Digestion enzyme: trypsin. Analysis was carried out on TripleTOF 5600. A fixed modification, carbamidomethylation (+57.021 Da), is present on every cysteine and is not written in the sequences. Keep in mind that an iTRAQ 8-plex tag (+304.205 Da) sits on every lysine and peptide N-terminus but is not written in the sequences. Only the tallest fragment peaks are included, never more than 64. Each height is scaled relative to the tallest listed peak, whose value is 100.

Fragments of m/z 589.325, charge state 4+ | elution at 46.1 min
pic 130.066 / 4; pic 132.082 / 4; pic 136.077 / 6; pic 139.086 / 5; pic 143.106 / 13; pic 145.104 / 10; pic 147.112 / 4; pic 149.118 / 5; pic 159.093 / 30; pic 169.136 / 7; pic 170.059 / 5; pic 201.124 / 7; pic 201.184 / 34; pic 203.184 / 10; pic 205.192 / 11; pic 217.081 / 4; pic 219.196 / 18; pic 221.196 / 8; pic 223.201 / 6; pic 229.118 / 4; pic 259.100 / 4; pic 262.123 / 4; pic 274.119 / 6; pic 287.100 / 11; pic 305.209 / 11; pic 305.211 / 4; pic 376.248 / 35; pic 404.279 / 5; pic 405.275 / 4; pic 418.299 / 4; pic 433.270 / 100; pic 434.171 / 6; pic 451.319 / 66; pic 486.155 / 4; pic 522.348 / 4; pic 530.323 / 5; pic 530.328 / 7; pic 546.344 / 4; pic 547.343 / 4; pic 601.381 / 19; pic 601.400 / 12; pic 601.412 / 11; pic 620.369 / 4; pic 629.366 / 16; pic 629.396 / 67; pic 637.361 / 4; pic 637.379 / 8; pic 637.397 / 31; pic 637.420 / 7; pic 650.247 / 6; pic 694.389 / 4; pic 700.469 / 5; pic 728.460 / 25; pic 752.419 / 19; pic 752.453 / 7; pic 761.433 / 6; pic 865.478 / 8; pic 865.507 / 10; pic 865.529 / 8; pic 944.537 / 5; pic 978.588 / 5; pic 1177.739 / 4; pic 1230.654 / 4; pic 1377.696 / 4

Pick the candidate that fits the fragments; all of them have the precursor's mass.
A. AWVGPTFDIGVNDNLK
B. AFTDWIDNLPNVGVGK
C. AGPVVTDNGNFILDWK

It's C: AGPVVTDNGNFILDWK.

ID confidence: secure
Ion assignments: immonium W (159.093), int. VT (201.124), int. TD (217.081), int. LD (229.118), int. DNG (287.100), cleaved tag (305.211), b1 (376.248), a2 (405.275), b2 (433.270), y1 (451.319), b3 (530.323), a4 (601.400), y2-NH3 (620.369), b4 (629.396), y2 (637.397), a5 (700.469), b5 (728.460), y3 (752.419), y4 (865.507), b7 (944.537), y5 (978.588)